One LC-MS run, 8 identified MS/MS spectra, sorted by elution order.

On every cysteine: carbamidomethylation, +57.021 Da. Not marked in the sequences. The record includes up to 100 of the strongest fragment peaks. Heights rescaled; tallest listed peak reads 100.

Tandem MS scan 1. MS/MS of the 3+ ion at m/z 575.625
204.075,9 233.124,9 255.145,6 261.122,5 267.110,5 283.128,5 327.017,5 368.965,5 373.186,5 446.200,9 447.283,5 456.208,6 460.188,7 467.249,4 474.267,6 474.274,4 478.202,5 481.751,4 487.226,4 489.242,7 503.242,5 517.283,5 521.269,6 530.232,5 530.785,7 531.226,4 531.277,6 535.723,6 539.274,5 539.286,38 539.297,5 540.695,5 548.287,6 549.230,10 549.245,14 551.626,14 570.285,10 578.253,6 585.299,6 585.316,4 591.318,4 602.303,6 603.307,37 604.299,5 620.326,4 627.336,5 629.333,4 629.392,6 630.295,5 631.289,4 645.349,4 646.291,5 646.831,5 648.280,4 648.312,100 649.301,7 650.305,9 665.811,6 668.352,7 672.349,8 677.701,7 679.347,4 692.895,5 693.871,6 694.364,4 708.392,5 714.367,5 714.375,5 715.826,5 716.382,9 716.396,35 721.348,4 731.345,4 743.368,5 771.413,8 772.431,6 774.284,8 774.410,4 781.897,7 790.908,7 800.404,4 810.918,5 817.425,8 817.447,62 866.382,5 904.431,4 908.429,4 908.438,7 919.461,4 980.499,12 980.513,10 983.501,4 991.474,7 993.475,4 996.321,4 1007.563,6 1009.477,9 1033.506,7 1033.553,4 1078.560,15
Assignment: EHNPAVPYTIEEIGR
Confidence: confident, 99%
Modifications: none | Calculated mass: 1723.8529 Da | Share of listed intensity explained: 47% | Bonds covered: 9 of 14 | Protein match: 3-keto-5-aminohexanoate cleavage protein (NEF87_002601, A0ABY6HS27) | Protein's organism: Candidatus Lokiarchaeum
Assigned peaks:
- 261.122: int. PY
- 267.110: b2
- 373.186: b7^2+
- 446.200: b8-NH3^2+
- 460.188: b4-H2O
- 474.267: y4
- 478.202: b4
- 481.751: y8-H2O^2+
- 531.226: b5-H2O
- 539.286: y9^2+
- 549.245: b5
- 585.299: y5-H2O
- 603.307: y5
- 604.299: int. PYTIE
- 629.333: int. PAVPYT
- 630.295: b6-H2O
- 631.289: b6-NH3
- 648.312: b6
- 716.396: y6
- 800.404: y7-NH3
- 817.447: y7
- 908.429: b8
- 980.499: y8
- 991.474: b9-H2O
- 1009.477: b9

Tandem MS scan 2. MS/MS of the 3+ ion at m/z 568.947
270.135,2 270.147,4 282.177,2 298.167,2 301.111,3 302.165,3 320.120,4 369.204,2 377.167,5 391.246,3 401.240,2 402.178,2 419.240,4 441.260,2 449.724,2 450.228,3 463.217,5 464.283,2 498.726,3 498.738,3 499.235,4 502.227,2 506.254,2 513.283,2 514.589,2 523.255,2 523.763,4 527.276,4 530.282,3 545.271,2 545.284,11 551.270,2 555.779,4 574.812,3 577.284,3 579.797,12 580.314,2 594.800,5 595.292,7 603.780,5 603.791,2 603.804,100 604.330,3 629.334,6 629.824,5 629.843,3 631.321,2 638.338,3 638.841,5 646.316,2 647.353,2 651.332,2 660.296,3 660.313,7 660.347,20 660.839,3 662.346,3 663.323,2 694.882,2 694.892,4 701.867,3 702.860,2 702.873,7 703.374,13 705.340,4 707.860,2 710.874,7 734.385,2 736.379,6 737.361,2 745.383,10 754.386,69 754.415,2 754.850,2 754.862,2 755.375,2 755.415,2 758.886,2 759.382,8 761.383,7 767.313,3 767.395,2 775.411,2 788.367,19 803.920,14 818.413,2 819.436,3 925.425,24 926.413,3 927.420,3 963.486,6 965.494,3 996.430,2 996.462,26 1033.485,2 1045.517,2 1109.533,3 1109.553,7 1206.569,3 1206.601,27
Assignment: DGQFVLFHDDKLDR
Confidence: fairly confident, 90%
Modifications: none | Calculated mass: 1703.8267 Da | Share of listed intensity explained: 10% | Bonds covered: 6 of 13 | Protein match: GP-PDE domain-containing protein (NEF87_001731, A0ABY6HPJ8) | Protein's organism: Candidatus Lokiarchaeum
Assigned peaks:
- 301.111: b3
- 449.724: y7^2+
- 523.255: y8^2+
- 579.797: y9^2+
- 629.334: y10^2+
- 660.347: b6
- 702.873: y11^2+
- 761.383: y6
- 927.420: b8-NH3
- 1045.517: y8

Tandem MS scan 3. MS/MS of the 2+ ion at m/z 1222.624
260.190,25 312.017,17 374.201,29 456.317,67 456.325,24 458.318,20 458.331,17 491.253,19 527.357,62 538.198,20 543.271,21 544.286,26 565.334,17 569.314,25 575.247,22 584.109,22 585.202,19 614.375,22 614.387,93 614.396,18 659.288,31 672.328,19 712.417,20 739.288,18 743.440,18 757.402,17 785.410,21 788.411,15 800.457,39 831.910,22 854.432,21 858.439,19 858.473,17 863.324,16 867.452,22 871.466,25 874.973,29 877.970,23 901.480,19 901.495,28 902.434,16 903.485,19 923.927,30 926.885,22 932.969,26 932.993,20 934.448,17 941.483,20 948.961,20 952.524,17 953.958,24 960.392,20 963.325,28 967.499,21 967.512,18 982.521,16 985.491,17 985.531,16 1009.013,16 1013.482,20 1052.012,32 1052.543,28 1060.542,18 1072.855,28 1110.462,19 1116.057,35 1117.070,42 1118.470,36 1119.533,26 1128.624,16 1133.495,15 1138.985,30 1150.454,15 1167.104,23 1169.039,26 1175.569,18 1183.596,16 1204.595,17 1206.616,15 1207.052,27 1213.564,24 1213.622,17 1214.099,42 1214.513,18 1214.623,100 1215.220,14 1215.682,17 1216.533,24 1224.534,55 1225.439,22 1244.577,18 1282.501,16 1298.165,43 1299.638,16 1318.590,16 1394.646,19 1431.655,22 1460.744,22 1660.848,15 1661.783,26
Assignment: VIESNELSIDESNLTGESAPVLK
Confidence: confident, 99%
Modifications: none | Calculated mass: 2443.2330 Da | Share of listed intensity explained: 23% | Bonds covered: 13 of 22 | Protein match: Potassium-transporting ATPase ATP-binding subunit (NEF87_001458, A0ABY6HNT4) | Protein's organism: Candidatus Lokiarchaeum
Assigned peaks:
- 456.317: y4
- 527.357: y5
- 543.271: b5
- 614.387: y6
- 672.328: b6
- 743.440: y7
- 785.410: b7
- 800.457: y8
- 854.432: b8-H2O
- 877.970: y17-H2O^2+
- 901.495: y9
- 967.512: b9-H2O
- 985.531: b9
- 1052.012: y20^2+
- 1128.624: y11
- 1213.622: precursor-H2O^2+
- 1214.099: precursor-NH3^2+
- 1215.682: y12

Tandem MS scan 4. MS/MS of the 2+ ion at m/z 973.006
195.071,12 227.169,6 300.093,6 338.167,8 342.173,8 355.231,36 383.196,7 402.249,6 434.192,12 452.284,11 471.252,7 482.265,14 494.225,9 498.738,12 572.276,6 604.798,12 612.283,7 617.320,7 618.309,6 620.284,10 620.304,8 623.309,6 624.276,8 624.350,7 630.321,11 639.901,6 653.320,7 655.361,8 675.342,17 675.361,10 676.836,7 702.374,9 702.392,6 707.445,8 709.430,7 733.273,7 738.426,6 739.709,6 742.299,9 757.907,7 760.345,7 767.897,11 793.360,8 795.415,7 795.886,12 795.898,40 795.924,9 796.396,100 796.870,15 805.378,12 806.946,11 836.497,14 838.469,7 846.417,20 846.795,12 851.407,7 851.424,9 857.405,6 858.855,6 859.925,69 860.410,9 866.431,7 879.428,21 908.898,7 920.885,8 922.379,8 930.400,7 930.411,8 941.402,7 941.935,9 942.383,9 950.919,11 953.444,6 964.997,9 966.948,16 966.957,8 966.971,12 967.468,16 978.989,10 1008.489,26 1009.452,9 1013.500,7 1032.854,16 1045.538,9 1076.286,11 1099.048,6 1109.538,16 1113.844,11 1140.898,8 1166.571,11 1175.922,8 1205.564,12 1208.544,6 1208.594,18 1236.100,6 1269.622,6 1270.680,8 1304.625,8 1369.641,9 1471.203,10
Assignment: ILQPDGIVTEGFGESNLR
Confidence: confident, 99%
Modifications: none | Calculated mass: 1943.9953 Da | Share of listed intensity explained: 28% | Bonds covered: 10 of 17 | Protein match: Glutamate--tRNA ligase (NEF87_001985, A0ABY6HQA7) | Protein's organism: Candidatus Lokiarchaeum
Assigned peaks:
- 355.231: b3
- 383.196: int. PDGI
- 402.249: y3
- 452.284: b4
- 482.265: int. PDGIV
- 604.798: y11^2+
- 618.309: y5
- 675.342: y6
- 795.886: y15^2+
- 805.378: y7-NH3
- 836.497: b8
- 851.407: y16-NH3^2+
- 859.925: y16^2+
- 879.428: y8
- 1008.489: y9
- 1109.538: y10
- 1208.594: y11
- 1270.680: b12
- 1304.625: y12-NH3

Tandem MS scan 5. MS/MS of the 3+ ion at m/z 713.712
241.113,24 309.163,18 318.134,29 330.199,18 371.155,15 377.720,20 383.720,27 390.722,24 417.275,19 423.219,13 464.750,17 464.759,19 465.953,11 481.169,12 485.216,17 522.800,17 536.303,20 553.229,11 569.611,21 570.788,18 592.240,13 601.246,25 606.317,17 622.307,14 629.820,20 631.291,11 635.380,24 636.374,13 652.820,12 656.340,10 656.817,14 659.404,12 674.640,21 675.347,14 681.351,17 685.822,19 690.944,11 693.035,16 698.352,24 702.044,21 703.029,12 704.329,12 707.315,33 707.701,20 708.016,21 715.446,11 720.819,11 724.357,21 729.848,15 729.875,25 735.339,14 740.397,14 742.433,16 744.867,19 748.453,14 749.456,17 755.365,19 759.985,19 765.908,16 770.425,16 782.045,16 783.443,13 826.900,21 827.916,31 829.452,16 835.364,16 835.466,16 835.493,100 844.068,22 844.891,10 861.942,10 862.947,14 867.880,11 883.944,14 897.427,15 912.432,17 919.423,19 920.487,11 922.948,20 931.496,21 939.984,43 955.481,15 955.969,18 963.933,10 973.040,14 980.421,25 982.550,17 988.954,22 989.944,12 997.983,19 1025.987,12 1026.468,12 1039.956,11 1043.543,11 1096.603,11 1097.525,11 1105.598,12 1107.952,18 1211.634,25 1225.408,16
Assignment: FLRPQQGTDNFSIVIFEK
Confidence: confident, 99%
Modifications: none | Calculated mass: 2138.1160 Da | Share of listed intensity explained: 22% | Bonds covered: 11 of 17 | Protein match: ATP-dependent RNA helicase SrmB (NEF87_000481, A0ABY6HL95) | Protein's organism: Candidatus Lokiarchaeum
Assigned peaks:
- 423.219: y3
- 464.750: b8^2+
- 536.303: y4
- 606.317: y10^2+
- 635.380: y5
- 652.820: b11^2+
- 707.701: precursor-H2O^3+
- 742.433: a6
- 748.453: y6
- 770.425: b6
- 835.493: y7
- 861.942: y15^2+
- 939.984: y16^2+
- 982.550: y8
- 1043.543: b9
- 1096.603: y9
- 1211.634: y10

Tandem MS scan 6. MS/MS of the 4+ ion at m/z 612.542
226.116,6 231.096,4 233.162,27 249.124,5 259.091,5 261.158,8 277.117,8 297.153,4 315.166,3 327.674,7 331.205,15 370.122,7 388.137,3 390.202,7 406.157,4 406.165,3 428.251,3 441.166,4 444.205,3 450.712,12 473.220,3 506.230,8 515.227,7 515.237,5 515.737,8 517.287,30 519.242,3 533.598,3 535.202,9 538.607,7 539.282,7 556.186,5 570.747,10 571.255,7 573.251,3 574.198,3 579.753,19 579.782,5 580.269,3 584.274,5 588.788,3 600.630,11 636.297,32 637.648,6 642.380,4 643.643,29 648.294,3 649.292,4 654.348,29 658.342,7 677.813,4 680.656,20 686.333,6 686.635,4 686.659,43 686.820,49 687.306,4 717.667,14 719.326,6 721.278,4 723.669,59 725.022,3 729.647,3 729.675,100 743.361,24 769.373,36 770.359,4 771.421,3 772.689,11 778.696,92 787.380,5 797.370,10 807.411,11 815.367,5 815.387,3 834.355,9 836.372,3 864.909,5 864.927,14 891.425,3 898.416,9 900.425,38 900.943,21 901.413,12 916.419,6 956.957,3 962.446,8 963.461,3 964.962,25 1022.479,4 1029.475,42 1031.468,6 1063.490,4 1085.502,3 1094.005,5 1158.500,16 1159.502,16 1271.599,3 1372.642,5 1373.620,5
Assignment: LFEEEADKITIEEMDHWGVR
Confidence: confident, 99%
Modifications: none | Calculated mass: 2446.1475 Da | Share of listed intensity explained: 69% | Bonds covered: 17 of 19 | Protein match: 3-ketoacyl-CoA thiolase (NEF87_001314, A0ABY6HRC0) | Protein's organism: Candidatus Lokiarchaeum
Assigned peaks:
- 231.096: int. EE-CO
- 233.162: a2
- 249.124: int. FE-CO
- 259.091: int. EE
- 261.158: b2
- 277.117: int. FE
- 315.166: int. ADK
- 327.674: y5^2+
- 331.205: y3
- 370.122: int. EEE-H2O
- 388.137: int. EEE
- 390.202: b3
- 428.251: int. ADKI
- 450.712: y7^2+
- 473.220: b8-NH3^2+
- 506.230: y8-H2O^2+
- 515.237: y8^2+
- 517.287: y4
- 519.242: b4
- 535.202: int. FEEE
- 538.607: y13^3+
- 570.747: y9-H2O^2+
- 579.753: y9^2+
- 579.782: b10-H2O^2+
- 584.274: y19^4+
- 588.788: b10^2+
- 600.630: y15^3+
- 636.297: y10^2+
- 643.643: y16^3+
- 648.294: b5
- 654.348: y5
- 677.813: y11-H2O^2+
- 686.659: y17^3+
- 686.820: y11^2+
- 719.326: b6
- 729.675: y18^3+
- 743.361: y12^2+
- 769.373: y6
- 778.696: y19^3+
- 807.411: y13^2+
- 834.355: b7
- 864.927: y14^2+
- 891.425: y15-H2O^2+
- 900.425: y7
- 962.446: b8
- 964.962: y16^2+
- 1085.502: y18-NH3^2+
- 1094.005: y18^2+
- 1158.500: y9
- 1159.502: y9 M+1
- 1271.599: y10
- 1372.642: y11

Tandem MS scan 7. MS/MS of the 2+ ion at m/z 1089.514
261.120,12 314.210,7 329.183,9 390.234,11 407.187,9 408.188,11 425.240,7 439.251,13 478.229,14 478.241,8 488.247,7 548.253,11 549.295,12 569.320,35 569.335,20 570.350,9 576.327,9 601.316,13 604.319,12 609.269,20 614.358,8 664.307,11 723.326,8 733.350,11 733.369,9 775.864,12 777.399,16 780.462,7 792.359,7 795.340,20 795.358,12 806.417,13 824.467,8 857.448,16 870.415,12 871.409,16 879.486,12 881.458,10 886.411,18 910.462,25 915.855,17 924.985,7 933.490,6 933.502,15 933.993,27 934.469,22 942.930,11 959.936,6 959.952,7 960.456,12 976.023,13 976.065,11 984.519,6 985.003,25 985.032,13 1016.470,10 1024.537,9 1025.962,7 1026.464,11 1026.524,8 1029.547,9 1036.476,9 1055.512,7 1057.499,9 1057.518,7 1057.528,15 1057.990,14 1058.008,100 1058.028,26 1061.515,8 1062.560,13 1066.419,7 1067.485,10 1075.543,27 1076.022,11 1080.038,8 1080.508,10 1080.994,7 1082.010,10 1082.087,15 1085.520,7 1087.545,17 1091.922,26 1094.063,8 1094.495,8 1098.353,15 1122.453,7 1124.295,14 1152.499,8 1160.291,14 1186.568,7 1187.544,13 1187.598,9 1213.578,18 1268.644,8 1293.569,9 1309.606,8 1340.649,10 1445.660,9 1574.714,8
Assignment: LM[Oxidation]FPVEHGVIEDWMAMEK
Confidence: confident, 99%
Modifications: oxidation on M2 | Calculated mass: 2176.9996 Da | Share of listed intensity explained: 17% | Bonds covered: 11 of 17 | Protein match: Actin, cytoplasmic 2 (NEF87_003313, A0ABY6HUK8) | Protein's organism: Candidatus Lokiarchaeum
Assigned peaks:
- 408.188: b3
- 478.229: y4
- 604.319: b5
- 609.269: y5
- 723.326: y12^2+
- 733.350: b6
- 795.358: y6
- 806.417: b7-CH4SO
- 870.415: b7
- 886.411: b15^2+
- 942.930: b16-H2O^2+
- 1016.470: b17^2+
- 1026.524: b9
- 1057.499: precursor-CH4SO^2+
- 1080.508: precursor-H2O^2+
- 1080.994: precursor-NH3^2+
- 1152.499: y9
- 1268.644: b11
- 1445.660: y12
- 1574.714: y13

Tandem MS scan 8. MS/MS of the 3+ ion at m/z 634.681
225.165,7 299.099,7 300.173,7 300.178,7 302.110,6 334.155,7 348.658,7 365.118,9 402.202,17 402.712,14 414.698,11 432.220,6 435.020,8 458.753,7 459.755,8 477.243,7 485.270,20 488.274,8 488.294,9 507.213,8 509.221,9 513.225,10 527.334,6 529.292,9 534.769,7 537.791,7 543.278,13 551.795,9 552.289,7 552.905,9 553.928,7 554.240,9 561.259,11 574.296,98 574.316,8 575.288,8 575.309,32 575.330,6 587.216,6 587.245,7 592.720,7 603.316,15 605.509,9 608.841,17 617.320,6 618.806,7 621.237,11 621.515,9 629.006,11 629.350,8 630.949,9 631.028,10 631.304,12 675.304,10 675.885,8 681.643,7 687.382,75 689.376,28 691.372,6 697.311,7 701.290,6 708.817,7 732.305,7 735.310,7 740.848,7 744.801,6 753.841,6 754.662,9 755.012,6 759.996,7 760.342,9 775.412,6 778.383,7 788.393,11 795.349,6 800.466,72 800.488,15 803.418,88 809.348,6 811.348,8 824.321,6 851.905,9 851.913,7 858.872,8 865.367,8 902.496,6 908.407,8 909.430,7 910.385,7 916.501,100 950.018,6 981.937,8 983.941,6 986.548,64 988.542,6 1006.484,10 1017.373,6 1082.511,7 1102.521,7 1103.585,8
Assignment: RIFASNNLWIIPSWGK
Confidence: confident, 99%
Modifications: none | Calculated mass: 1901.0312 Da | Share of listed intensity explained: 47% | Bonds covered: 9 of 15 | Protein match: Uncharacterized protein (NEF87_003829, A0ABY6HVL2) | Protein's organism: Candidatus Lokiarchaeum
Assigned peaks:
- 300.173: int. LW
- 458.753: b8^2+
- 477.243: y4
- 485.270: y8-NH3^2+
- 488.294: b4
- 543.278: b9-NH3^2+
- 551.795: b9^2+
- 574.296: y5
- 575.330: b5
- 629.006: precursor-NH3^3+
- 687.382: y6
- 689.376: b6
- 800.466: y7
- 803.418: b7
- 916.501: b8
- 986.548: y8

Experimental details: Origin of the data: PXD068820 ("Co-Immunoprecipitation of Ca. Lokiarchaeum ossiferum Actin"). Sample: Candidatus Lokiarchaeum ossiferum. Sample conditions: material: formaldehyde-crosslinked cell lysate; treatment: anti-Lokiactin antibody pull-down; extract: immunoprecipitation, on-bead digest. The digest was prepared with trypsin. The data come from timsTOF HT.